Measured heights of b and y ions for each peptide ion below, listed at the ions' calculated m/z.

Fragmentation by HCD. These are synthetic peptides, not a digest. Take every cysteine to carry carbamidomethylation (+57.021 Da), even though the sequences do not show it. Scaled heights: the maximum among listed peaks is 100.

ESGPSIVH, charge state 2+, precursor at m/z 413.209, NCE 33
156.08, 100.00% [y1]; 217.08, 3.00% [b2]; 255.15, 35.01% [y2]; 276.66, 34.01% [y5 2+]; 305.17, 3.00% [y6 2+]
368.23, 8.00% [y3]; 455.26, 34.01% [y4]; 552.31, 12.00% [y5]; 609.34, 10.00% [y6]; 696.37, 2.00% [y7]

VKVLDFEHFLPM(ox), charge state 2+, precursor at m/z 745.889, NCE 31
166.05, 7.00% [y1]; 228.17, 13.00% [b2]; 263.11, 100.00% [y2]; 327.24, 7.00% [b3]; 376.19, 5.00% [y3]
440.32, 2.00% [b4]; 484.76, 3.00% [b8 2+]; 555.35, 2.00% [b5]; 558.30, 3.00% [b9 2+]; 614.84, 2.00% [b10 2+]
660.32, 2.00% [y5]; 696.36, 2.00% [y11 2+]; 789.36, 7.00% [y6]; 831.46, 1.00% [b7]; 936.43, 1.00% [y7]
968.52, 3.00% [b8]; 1051.46, 3.00% [y8]; 1115.59, 8.00% [b9]; 1164.54, 4.00% [y9]; 1228.67, 24.00% [b10]
1263.61, 5.00% [y10]

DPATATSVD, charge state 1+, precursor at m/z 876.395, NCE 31
213.09, 30.76% [b2]; 233.11, 13.18% [y2]; 284.12, 48.34% [b3]; 385.17, 100.00% [b4]; 456.21, 52.73% [b5]
557.26, 70.31% [b6]; 644.29, 16.48% [b7]

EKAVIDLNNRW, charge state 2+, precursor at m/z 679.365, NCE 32
205.10, 6.00% [y1]; 258.14, 16.00% [b2]; 329.18, 36.01% [b3]; 428.25, 17.00% [b4]; 589.28, 15.00% [y4]
614.84, 8.00% [y10 2+]; 702.37, 50.00% [y5]; 817.40, 74.02% [y6]; 930.48, 100.00% [y7]; 1029.55, 49.00% [y8]
1100.58, 85.99% [y9]

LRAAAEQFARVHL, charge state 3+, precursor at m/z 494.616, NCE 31
132.10, 50.00% [y1]; 242.16, 6.00% [b5 2+]; 269.16, 28.00% [y2]; 306.68, 23.00% [b6 2+]; 368.23, 6.00% [y3]
370.71, 16.00% [b7 2+]; 371.72, 9.00% [y6 2+]; 412.27, 13.00% [b4]; 435.75, 13.00% [y7 2+]; 483.30, 56.01% [b5]
524.33, 15.00% [y4]; 557.81, 81.98% [b10 2+]; 595.37, 56.01% [y5]; 606.83, 11.00% [y11 2+]; 607.34, 100.00% [b11 2+]
612.35, 75.98% [b6]; 675.87, 97.02% [b12 2+]; 684.88, 15.00% [y12 2+]; 740.40, 35.01% [b7]; 742.44, 62.01% [y6]
870.49, 10.00% [y7]

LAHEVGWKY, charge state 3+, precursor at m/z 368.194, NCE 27
182.08, 22.00% [y1]; 185.13, 2.00% [b2]; 226.12, 5.00% [b4 2+]; 248.63, 2.00% [y3 2+]; 277.14, 5.00% [y4 2+]
310.18, 46.00% [y2]; 322.19, 25.00% [b3]; 451.23, 27.00% [b4]; 459.73, 28.00% [y7 2+]; 495.25, 100.00% [y8 2+]
496.26, 16.00% [y3]; 550.30, 4.00% [b5]; 553.28, 36.01% [y4]; 607.32, 5.00% [b6]; 781.39, 31.01% [y6]
793.40, 3.00% [b7]

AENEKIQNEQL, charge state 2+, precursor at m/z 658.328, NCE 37
132.10, 30.15% [y1]; 201.09, 100.00% [b2]; 260.16, 25.39% [y2]; 315.13, 36.50% [b3]; 444.17, 46.02% [b4]
572.27, 22.22% [b5]; 631.30, 3.17% [y5]; 685.35, 61.91% [b6]; 813.41, 36.50% [b7]; 872.48, 7.93% [y7]
927.45, 19.04% [b8]; 1056.50, 12.70% [b9]; 1115.57, 4.76% [y9]